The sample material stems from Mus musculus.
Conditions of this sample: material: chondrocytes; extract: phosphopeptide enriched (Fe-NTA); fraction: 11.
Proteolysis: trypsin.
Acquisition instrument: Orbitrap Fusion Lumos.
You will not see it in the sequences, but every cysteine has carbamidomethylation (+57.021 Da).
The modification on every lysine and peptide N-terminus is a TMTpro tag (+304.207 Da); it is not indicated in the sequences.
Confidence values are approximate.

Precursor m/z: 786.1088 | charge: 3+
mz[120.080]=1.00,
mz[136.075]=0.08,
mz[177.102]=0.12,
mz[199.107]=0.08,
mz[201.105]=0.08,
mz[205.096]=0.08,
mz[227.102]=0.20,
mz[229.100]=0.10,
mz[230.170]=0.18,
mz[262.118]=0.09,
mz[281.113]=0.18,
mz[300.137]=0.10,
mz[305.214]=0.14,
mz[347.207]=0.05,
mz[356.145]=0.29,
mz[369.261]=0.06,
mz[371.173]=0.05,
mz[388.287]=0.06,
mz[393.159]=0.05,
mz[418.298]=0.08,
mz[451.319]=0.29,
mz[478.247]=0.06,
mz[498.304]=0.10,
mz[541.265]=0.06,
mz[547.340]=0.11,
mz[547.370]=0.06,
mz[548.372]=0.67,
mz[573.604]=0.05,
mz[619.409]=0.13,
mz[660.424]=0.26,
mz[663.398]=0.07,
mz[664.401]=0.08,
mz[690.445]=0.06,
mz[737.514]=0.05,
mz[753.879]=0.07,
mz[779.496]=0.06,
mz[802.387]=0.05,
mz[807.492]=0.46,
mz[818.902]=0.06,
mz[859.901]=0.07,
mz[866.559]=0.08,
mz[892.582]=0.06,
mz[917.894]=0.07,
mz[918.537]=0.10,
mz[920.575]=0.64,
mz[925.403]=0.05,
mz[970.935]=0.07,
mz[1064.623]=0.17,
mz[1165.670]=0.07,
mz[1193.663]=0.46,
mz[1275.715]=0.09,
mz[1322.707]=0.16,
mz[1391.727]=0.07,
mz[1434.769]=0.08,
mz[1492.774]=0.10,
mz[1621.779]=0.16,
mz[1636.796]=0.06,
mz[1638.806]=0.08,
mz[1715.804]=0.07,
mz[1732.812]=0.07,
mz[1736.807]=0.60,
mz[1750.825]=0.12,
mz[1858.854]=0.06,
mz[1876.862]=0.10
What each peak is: {"y1 +K": 451.319, "y2 +P": 548.372, "y3 +A": 619.409, "y4 +A": 690.445, "y6 +PM": 918.537, "b1 +L": 418.298, "b2 +E": 547.340, "b3 +L": 660.424, "b4 +F": 807.492, "b5 +L": 920.575, "b8 +PEE": 1275.715, "a4": 779.496, "a5": 892.582, "internal PE-CO": 199.107, "internal PM-CO": 201.105, "internal PE": 227.102, "internal PM": 229.100, "internal PMA": 300.137, "internal PEE": 356.145, "internal PMAA": 371.173, "imm(F)": 120.080, "imm(Y)": 136.075, "tag ion": 305.214}
ID: LELFLPEEYPMAAPK
Assignment confidence: firm, 99%
Modified residues: only the fixed ones | Mass error: +0.0 ppm | Share of listed intensity explained: 54% | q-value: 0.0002 | Protein: Ubiquitin-conjugating enzyme E2 N (Ube2n, P61089) | Location: 54-68